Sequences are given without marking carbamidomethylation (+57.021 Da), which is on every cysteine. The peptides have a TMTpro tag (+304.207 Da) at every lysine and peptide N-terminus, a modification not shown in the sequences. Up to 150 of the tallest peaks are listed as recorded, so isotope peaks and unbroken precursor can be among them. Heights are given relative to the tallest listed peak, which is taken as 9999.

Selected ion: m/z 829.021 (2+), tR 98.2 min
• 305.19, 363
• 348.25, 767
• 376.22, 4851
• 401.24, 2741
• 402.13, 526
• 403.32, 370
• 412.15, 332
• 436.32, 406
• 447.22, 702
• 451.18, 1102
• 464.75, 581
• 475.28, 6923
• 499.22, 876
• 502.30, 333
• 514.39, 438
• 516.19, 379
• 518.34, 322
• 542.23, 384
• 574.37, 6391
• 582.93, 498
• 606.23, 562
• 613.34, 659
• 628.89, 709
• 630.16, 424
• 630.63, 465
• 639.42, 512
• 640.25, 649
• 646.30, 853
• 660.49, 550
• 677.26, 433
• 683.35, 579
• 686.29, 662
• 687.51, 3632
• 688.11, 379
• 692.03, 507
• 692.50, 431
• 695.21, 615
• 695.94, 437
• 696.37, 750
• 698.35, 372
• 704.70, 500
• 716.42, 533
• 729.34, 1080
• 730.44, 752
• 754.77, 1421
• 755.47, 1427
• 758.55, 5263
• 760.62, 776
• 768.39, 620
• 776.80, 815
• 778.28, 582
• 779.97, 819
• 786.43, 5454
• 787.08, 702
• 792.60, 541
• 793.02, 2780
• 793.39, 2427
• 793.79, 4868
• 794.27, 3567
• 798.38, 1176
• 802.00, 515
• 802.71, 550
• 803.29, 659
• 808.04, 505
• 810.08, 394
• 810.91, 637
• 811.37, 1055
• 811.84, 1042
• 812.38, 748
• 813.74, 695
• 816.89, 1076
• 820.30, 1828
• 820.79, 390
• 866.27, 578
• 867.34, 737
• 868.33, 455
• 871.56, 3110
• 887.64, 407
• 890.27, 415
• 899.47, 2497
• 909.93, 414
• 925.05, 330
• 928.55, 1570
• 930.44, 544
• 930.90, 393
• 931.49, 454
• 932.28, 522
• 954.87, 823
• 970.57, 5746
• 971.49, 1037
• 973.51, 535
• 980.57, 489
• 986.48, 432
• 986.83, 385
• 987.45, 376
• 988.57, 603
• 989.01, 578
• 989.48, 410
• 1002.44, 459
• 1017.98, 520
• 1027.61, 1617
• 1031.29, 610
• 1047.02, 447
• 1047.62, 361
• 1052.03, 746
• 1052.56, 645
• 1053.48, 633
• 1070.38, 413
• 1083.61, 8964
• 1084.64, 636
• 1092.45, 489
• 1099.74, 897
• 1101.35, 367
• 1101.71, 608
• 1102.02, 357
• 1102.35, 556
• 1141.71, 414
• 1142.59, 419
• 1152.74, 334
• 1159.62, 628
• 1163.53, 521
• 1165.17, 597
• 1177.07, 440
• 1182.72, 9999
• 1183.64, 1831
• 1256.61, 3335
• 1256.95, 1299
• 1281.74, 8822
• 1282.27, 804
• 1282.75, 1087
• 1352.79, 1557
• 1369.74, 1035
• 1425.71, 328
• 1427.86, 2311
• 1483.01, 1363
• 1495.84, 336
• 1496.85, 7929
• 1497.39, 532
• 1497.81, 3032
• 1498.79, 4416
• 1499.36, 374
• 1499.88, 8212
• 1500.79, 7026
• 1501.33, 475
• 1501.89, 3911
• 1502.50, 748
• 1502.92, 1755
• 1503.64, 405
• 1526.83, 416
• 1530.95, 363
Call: AVVIALGVNDILR 99%
Modifications: only the fixed ones
Calculated monoisotopic mass: 1656.0259 Da
Matched intensity: 46%
Bonds covered: 12 of 12
Protein: Putative secreted protein (KY5_3026, A0A291Q9D3)
Organism: Streptomyces formicae
Residues the ladder does not order: none
What each peak is: 401.24 y3 +ILR; 516.19 y4 +D; 729.34 y6 +VN; 786.43 y7 +G; 899.47 y8 +L; 970.57 y9 +A; 1083.61 y10 +I; 1182.72 y11 +V; 1281.74 y12 +V; 376.22 b1 +A; 475.28 b2 +V; 574.37 b3 +V; 687.51 b4 +I; 758.55 b5 +A; 871.56 b6 +L; 928.55 b7 +G; 1027.61 b8 +V; 1141.71 b9 +N; 1256.61 b10 +D; 1369.74 b11 +I; 1483.01 b12 +L; 499.22 y4-NH3; 613.34 y5-NH3; 768.39 y7-H2O; 1352.79 b11-NH3; 348.25 a1; 447.22 a2; 820.30 prec-H2O²⁺; 402.13 y3 isotope; 971.49 y9 isotope; 1084.64 y10 isotope; 1183.64 y11 isotope

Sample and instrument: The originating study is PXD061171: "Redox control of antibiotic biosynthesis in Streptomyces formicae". Organism(s): Streptomyces formicae. Sample details: material: whole-cell biomass; medium: SFM agar; time: 5 days growth. Protein digestion was performed with trypsin. MS2 spectra: CID, acquired on Orbitrap Eclipse. Fragment m/z values are accurate only to about 0.5.